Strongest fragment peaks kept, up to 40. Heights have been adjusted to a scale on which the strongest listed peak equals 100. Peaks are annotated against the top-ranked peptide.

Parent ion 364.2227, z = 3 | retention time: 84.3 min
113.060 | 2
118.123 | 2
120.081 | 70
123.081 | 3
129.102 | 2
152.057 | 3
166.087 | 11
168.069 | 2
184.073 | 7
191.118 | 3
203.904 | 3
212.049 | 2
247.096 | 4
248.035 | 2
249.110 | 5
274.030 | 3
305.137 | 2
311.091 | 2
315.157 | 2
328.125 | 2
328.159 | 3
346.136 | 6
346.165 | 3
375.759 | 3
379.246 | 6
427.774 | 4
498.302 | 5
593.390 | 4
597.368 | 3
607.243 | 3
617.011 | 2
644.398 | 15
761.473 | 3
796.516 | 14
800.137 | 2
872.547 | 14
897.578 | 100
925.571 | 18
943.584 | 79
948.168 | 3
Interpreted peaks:
m/z 166.087: y1+
m/z 872.547: y7+
m/z 943.584: y8+
m/z 644.398: b5+
m/z 379.246: b6++
m/z 427.774: b7++
m/z 925.571: b8+
m/z 191.118: a2+
m/z 897.578: a8+
m/z 120.081: Imm-F
Shortlist:
- FAIRRLPAF	0.99
Mods: none | Molecular formula: C53H83N15O10 | Mass error: +1.4 ppm | Intensity explained: 76% | Backbone bonds with an ion: 6 of 8 | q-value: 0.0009 | Species: Homo sapiens | Neutral mass: 1089.646 Da | Residues whose order the peaks leave open: I3-R5

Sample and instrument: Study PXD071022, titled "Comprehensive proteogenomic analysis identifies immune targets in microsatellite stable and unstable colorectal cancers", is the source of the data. The sample derives from Homo sapiens. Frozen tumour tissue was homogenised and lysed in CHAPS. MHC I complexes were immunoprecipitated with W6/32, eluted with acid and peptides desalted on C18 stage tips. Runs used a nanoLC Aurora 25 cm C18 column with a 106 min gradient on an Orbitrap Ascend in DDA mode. Sample conditions: material: primary tumor tissue (colon); clinical group: colorectal adenocarcinoma; extract: HLA class I peptides (W6/32 immunoprecipitation). No protease digestion was performed before the peptides were measured. MS used: Orbitrap Ascend.